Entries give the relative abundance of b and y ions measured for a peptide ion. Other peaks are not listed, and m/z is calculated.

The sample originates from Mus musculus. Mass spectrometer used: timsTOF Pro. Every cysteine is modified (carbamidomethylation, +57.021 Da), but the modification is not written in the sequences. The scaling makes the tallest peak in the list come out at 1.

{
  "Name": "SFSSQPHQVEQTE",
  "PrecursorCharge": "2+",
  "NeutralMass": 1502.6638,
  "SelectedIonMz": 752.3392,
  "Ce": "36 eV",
  "peaks": [[322.1397, 0.27, "b3"], [377.1667, 0.45, "y3"], [409.1718, 0.26, "b4"], [506.2093, 0.22, "y4"], [537.2303, 0.33, "b5"], [605.2777, 0.16, "y5"], [634.2831, 0.20, "b6"], [733.3363, 0.21, "y6"], [771.3420, 0.27, "b7"], [870.3952, 0.28, "y7"], [899.4006, 0.26, "b8"], [967.4479, 1.00, "y8"], [998.4690, 0.56, "b9"], [1095.5065, 0.15, "y9"]]
}

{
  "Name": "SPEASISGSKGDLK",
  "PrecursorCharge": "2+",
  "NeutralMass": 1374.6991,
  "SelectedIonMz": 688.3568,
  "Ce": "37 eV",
  "peaks": [[314.1347, 1.00, "b3"], [385.1718, 0.47, "b4"], [432.2453, 0.50, "y4"], [472.2038, 0.49, "b5"], [585.2878, 0.18, "b6"], [647.3723, 0.36, "y6"], [704.3937, 0.44, "y7"], [791.4258, 0.55, "y8"], [816.3734, 0.43, "b9"], [904.5098, 0.31, "y9"], [991.5419, 0.32, "y10"], [1062.5790, 0.24, "y11"]]
}

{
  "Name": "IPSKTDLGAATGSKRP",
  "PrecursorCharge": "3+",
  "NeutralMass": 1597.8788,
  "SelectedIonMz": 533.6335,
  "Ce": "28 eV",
  "peaks": [[298.1761, 0.06, "b3"], [323.1876, 0.17, "y6^2"], [358.7061, 0.19, "y7^2"], [394.2247, 0.19, "y8^2"], [400.2667, 0.11, "y3"], [406.7292, 0.22, "b8^2"], [422.7354, 0.23, "y9^2"], [426.2711, 0.15, "b4"], [442.2478, 0.11, "b9^2"], [477.7664, 0.18, "b10^2"], [479.2774, 0.17, "y10^2"], [487.2987, 0.16, "y4"], [527.3188, 0.18, "b5"], [528.2902, 0.35, "b11^2"], [536.7909, 0.24, "y11^2"], [544.3202, 0.46, "y5"], [587.3148, 0.27, "y12^2"], [642.3457, 0.25, "b6"], [645.3679, 0.53, "y6"], [651.3622, 0.50, "y13^2"], [694.8782, 0.79, "y14^2"], [716.4050, 0.51, "y7"], [742.4150, 0.14, "b15^2"], [743.4046, 1.00, "y15^2"], [755.4298, 0.14, "b7"], [787.4421, 0.16, "y8"], [812.4512, 0.26, "b8"], [844.4636, 0.19, "y9"], [883.4883, 0.13, "b9"], [954.5255, 0.12, "b10"], [957.5476, 0.14, "y10"], [1055.5731, 0.11, "b11"], [1072.5746, 0.09, "y11"]]
}

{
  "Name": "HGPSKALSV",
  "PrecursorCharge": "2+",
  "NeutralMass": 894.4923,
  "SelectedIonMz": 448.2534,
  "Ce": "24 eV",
  "peaks": [[318.2024, 0.31, "y3"], [379.1725, 0.31, "b4"], [389.2395, 0.08, "y4"], [507.2674, 0.46, "b5"], [517.3344, 0.14, "y5"], [578.3045, 0.64, "b6"], [604.3665, 0.15, "y6"], [691.3886, 0.98, "b7"], [701.4192, 0.46, "y7"], [758.4407, 1.00, "y8"], [778.4206, 0.36, "b8"]]
}